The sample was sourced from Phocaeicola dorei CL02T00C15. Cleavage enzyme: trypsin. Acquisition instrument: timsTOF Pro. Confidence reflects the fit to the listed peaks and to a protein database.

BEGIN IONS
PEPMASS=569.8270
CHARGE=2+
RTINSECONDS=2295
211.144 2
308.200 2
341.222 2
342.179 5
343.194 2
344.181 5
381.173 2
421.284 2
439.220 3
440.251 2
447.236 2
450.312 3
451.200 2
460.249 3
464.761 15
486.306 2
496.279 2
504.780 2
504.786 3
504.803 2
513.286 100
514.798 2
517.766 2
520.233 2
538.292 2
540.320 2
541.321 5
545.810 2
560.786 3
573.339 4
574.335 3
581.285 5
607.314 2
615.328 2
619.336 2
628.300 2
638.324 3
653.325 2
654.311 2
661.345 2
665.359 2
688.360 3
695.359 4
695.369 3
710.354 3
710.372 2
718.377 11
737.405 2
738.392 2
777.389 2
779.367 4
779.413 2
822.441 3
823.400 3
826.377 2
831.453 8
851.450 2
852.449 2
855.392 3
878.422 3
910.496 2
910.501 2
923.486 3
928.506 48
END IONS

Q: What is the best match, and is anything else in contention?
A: LPPLGLNETGK
Reliability: 99%
Other candidates: nothing close

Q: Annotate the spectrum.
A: y10^2+ at 513.286 | y9 at 928.506 | y9^2+ at 464.761 | y7 at 718.377 | y8 at 831.453 | y6 at 661.345 | y10-NH3^2+ at 504.780 | b2 at 211.144 | y9-H2O at 910.501 | b3 at 308.200 | b4 at 421.284

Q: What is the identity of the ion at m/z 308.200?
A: m/z 308.200 corresponds to b3, i.e. the first 3 residues (LPP), charge 1+.

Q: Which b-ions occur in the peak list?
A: b2, b3 and b4.

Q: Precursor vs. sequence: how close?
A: Against the calculated m/z of 569.8270, the error is +0.1 ppm.

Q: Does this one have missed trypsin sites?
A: No missed cleavages.